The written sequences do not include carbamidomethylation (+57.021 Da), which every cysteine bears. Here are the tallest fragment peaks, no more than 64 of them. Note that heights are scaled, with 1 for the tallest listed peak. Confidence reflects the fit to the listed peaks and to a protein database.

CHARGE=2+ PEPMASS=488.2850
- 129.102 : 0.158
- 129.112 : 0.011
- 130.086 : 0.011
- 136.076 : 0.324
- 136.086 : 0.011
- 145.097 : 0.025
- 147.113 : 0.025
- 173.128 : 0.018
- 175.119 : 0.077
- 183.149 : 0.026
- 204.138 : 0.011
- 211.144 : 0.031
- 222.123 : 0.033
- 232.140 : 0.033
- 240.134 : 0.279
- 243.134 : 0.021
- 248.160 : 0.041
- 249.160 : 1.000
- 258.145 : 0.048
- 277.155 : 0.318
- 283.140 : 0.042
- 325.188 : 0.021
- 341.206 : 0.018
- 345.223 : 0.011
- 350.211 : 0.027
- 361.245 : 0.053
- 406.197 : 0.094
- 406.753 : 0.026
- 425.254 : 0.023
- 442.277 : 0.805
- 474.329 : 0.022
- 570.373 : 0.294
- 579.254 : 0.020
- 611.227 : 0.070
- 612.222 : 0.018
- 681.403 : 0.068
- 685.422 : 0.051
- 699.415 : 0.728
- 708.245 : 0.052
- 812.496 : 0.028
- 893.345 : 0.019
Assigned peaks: 175.119 [y1 +R] | 232.140 [y2 +G] | 345.223 [y3 +L] | 442.277 [y4 +P] | 570.373 [y5 +K] | 699.415 [y6 +E] | 350.211 [y6^2+] | 812.496 [y7 +I] | 406.753 [y7^2+] | 277.155 [b2 +YI] | 406.197 [b3 +E] | 425.254 [y4-NH3] | 681.403 [y6-H2O] | 341.206 [y6-H2O^2+] | 249.160 [a2] | 183.149 [int PL-CO] | 211.144 [int PL] | 240.134 [int EK-H2O] | 243.134 [int IE] | 258.145 [int EK] | 129.112 [immonium R] | 136.076 [immonium Y]
Proposed peptide: YIEKPLGR
Est. probability: 99%
Calculated mass: 974.5549 Da
Backbone bonds with an ion: 7 of 7
Order not fixed by the main ion series: none

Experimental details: This one is from Homo sapiens. Fragmented using HCD.